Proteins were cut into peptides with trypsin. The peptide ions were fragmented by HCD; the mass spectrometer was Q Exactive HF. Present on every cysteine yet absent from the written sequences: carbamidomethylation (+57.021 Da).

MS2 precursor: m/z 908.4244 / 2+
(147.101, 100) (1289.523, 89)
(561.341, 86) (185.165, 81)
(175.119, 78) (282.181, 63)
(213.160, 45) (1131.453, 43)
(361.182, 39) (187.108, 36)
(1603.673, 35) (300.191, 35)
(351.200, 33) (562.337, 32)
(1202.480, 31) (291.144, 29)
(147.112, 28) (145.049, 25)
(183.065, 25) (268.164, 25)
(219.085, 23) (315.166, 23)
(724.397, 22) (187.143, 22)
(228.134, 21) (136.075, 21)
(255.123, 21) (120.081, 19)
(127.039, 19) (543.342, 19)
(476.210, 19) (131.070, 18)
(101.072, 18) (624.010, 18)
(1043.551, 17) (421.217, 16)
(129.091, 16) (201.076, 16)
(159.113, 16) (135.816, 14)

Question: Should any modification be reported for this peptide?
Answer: No, none to report.

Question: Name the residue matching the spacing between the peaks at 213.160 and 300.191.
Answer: The gap comes to 87.031. The residue that fits is serine (S), residue mass 87.032.

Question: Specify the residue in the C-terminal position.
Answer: R, that is, arginine.

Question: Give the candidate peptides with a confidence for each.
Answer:
#1 IVSVQSASFEEYDADR (99%)

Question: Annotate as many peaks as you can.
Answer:
175.119	y1
361.182	y3
476.210	y4
1131.453	y9
1202.480	y10
1289.523	y11
1603.673	y14
213.160	b2
300.191	b3
282.181	b3-H2O
185.165	a2
159.113	internal VS-CO
187.108	internal VS
228.134	internal VQ
315.166	internal SVQ
101.072	imm(Q)
120.081	imm(F)
136.075	imm(Y)

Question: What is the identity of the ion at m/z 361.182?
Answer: It is y3 at m/z 361.182: the last 3 residues (ADR), charge 1+.

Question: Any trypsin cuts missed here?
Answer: No, none.

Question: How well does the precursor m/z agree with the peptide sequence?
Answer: The calculated m/z equals 908.4234; accordingly, the error equals +1.1 ppm.